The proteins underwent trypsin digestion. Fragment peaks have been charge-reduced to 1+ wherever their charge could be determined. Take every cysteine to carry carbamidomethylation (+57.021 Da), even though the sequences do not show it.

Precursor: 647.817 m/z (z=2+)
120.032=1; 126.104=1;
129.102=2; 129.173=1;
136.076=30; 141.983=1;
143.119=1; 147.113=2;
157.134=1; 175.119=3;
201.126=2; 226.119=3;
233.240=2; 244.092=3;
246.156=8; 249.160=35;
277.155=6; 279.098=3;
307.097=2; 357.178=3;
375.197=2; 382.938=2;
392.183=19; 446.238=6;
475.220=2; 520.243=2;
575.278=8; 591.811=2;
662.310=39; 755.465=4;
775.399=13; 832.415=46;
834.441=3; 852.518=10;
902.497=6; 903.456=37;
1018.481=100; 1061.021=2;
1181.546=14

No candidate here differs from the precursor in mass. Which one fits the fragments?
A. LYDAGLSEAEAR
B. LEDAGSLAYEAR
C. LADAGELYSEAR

The answer is A. Counting the matched b and y ions gives 14 for A, 4 for B and 4 for C.

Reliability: 99%
Annotation: 175.119 -> y1; 246.156 -> y2; 375.197 -> y3; 446.238 -> y4; 575.278 -> y5; 662.310 -> y6; 775.399 -> y7; 832.415 -> y8; 903.456 -> y9; 1018.481 -> y10; 1181.546 -> y11; 277.155 -> b2; 392.183 -> b3; 520.243 -> b5; 249.160 -> a2; 244.092 -> internal-DAG; 279.098 -> internal-YD; 357.178 -> internal-DAGL; 136.076 -> immonium Y